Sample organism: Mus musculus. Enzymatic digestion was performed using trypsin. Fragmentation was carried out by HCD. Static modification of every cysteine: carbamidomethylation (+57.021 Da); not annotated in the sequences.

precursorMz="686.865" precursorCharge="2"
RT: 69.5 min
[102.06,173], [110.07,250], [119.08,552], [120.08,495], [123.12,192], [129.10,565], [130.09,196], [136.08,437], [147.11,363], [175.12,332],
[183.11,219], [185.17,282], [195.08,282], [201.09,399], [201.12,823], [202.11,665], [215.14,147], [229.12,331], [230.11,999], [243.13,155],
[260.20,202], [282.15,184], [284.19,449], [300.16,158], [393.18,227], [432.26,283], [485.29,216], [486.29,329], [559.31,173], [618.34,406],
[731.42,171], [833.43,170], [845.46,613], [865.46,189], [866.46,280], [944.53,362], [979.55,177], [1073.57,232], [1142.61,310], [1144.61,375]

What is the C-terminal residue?
The residue is arginine (R).

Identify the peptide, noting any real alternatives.
EVAEVNLWGTVR
Estimated confidence: 99%
Competing matches: n/a

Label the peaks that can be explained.
- 102.06: a1
- 175.12: y1
- 201.12: a2
- 229.12: b2
- 282.15: b3-H2O
- 300.16: b3
- 432.26: y4
- 618.34: y5
- 731.42: y6
- 845.46: y7
- 944.53: y8
- 1073.57: y9
- 1144.61: y10

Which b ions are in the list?
b2 and b3.